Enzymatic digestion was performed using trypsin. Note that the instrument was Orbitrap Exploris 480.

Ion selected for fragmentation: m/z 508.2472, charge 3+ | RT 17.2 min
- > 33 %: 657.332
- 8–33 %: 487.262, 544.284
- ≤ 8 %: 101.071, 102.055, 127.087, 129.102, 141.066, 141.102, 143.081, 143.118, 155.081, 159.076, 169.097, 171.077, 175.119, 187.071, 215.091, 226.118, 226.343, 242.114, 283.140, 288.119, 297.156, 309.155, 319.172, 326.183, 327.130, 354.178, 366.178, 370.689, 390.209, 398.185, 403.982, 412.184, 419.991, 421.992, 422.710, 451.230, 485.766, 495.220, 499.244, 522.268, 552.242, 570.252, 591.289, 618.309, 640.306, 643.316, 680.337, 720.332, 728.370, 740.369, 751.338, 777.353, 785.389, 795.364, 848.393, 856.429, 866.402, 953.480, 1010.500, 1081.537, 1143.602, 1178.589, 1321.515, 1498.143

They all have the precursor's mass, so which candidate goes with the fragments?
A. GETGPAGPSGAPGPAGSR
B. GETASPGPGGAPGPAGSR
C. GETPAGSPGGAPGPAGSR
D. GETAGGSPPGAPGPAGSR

A fits best. Count the b and y ions that match: 14 for A, 8 for B, 9 for C and 8 for D.

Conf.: secure
Ions assigned: y(1) (175.119); y(3) (319.172); y(4) (390.209); y(5) (487.262); y(6) (544.284); y(10) (856.429); y(11) (953.480); y(12) (1010.500); y(13) (1081.537); y(14) (1178.589); y(15)++ (618.309); b(2) (187.071); b(3) (288.119); b(7) (570.252); b(4)-H2O (327.130); b(6)-H2O (495.220); b(7)-H2O (552.242); a(2) (159.076); internal GPA (226.118); internal GPS (242.114); internal GPAG (283.140); imm. E (102.055)